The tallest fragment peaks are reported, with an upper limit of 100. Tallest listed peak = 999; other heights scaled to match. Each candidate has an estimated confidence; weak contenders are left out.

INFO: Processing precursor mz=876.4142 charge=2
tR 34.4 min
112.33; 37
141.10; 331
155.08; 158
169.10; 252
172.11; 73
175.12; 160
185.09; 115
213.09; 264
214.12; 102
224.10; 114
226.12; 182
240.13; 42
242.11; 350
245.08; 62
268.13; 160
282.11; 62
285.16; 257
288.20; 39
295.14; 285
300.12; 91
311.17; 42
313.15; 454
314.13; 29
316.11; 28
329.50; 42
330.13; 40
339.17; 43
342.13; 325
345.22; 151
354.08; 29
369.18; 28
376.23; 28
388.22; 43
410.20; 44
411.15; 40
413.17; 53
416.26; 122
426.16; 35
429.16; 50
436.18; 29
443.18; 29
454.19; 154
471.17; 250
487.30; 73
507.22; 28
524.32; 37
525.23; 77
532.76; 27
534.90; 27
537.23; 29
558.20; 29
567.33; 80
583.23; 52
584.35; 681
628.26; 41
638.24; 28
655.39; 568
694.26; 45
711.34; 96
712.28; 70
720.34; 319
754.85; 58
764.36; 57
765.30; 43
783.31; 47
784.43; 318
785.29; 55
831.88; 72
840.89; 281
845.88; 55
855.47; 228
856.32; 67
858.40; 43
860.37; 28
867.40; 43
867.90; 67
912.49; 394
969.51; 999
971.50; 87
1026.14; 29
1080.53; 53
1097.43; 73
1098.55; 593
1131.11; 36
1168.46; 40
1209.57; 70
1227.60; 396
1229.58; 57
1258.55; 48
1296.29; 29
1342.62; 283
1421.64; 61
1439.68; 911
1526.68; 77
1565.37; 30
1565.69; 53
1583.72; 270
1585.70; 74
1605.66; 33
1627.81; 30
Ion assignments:
ion	m/z
y1	175.12
y2	288.20
y3	345.22
y4	416.26
y5	487.30
y6	584.35
y7	655.39
y8	784.43
y9	855.47
y10	912.49
y11	969.51
y12	1098.55
y13	1227.60
y14	1342.62
y15	1439.68
y15(2+)	720.34
y17	1583.72
y18(2+)	840.89
b2	169.10
b3	226.12
b4	313.15
b5	410.20
b6	525.23
b8	783.31
y6-NH3	567.33
y12-H2O	1080.53
y15-H2O(2+)	711.34
y16-H2O(2+)	754.85
y18-H2O(2+)	831.88
b4-H2O	295.14
b6-H2O	507.22
b8-H2O	765.30
a2	141.10
a4	285.16
p-H2O(2+)	867.40
p-NH3(2+)	867.90
int PG	155.08
int SP	185.09
int PD	213.09
int PGS-H2O	224.10
int APA	240.13
int PGS	242.11
int DE	245.08
int SPD-H2O	282.11
int SPD	300.12
int APAA	311.17
int EEG	316.11
int PGSP	339.17
int PDE	342.13
int AEAP	369.18
int SPDE	429.16
int PGSPD	454.19
int PDEE	471.17
int PGSPDE	583.23
Assignment: APGSPDEEGGAEAPAAGIR
ID confidence: 0.99
Modifications: none | Elemental formula: C72H114N22O29 | Monoisotopic mass: 1750.8122 Da | Error: +0.9 ppm | Intensity explained: 84% | Species: Homo sapiens | Precursor neutral mass: 1750.814 Da

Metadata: The material is from Homo sapiens. MS2 fragmentation method: HCD.